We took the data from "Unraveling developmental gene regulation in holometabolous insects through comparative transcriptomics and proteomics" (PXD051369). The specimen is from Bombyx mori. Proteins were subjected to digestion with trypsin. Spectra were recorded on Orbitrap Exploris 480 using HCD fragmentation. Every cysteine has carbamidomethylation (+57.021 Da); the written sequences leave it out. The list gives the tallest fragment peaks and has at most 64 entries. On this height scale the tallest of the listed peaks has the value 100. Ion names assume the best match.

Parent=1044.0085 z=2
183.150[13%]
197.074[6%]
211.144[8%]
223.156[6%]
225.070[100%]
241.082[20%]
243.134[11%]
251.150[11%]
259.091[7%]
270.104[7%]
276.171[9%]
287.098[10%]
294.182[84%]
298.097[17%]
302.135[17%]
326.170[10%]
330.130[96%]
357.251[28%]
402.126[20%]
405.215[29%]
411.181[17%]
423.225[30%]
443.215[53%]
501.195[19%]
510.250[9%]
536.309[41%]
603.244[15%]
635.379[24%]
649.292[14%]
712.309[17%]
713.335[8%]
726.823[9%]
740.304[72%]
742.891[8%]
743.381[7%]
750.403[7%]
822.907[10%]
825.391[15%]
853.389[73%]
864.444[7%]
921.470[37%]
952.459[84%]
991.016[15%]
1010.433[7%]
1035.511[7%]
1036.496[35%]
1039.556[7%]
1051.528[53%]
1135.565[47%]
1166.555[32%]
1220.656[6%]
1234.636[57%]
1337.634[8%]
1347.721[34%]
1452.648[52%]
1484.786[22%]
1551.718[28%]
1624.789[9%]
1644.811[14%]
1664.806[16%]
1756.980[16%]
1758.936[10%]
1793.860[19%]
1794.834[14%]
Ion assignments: b3 at 330.13, y2 at 294.18, b8 at 952.46, b7 at 853.39, b6 at 740.30, y11 at 1234.64, b9 at 1051.53, b4 at 443.22, b13 at 1452.65, y10 at 1135.57, y4 at 536.31, y8 at 921.47, y9 at 1036.50, y12 at 1347.72, b10 at 1166.56, y3 at 423.23, y3-H2O at 405.22, b14 at 1551.72, y5 at 635.38, y13 at 1484.79, int DGND at 402.13, b2-H2O at 241.08, int LCH at 411.18, a3 at 302.14, a6 at 712.31, int CH at 298.10, b15 at 1664.81, b5 at 603.24, a7 at 825.39, y14 at 1644.81, int LE at 243.13, int HL at 251.15, int DGN at 287.10, y14++ at 822.91, b13++ at 726.82, int CHLV at 510.25, y2-H2O at 276.17, y13++ at 742.89, y7 at 864.44, int CH-CO at 270.10, b2 at 259.09, y6 at 750.40, int HL-CO at 223.16
Leading candidate: (+42.01)-TDALCHLVVDGNDVLEFK, probability 99%
Chemical formula: C91H143N23O31S; Calculated mass: 2086.0041 Da; Precursor mass error: -0.8 ppm; Explained intensity: 79%; Backbone bonds with an ion: 15 of 17; Species: Bombyx mori; Observed mass: 2086.002 Da; Stretches of unproven order: T1-D2, F17-K18